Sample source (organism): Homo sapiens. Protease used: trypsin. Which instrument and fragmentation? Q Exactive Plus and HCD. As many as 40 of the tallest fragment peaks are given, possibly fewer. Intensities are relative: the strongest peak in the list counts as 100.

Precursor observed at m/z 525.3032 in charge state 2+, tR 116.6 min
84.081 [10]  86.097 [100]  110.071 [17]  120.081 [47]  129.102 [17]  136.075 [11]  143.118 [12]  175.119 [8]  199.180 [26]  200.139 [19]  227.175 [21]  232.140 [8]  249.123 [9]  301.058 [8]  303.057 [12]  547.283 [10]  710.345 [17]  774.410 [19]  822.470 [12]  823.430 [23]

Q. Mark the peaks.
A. 175.119 [y1 +R], 232.140 [y2 +G], 547.283 [y5 +SLD], 710.345 [y6 +Y], 823.430 [y7 +L], 227.175 [b2 +IL], 199.180 [a2], 86.097 [imm(L/I)], 136.075 [imm(Y)]

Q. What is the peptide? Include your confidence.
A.
#1 ILLYSLDGR 99%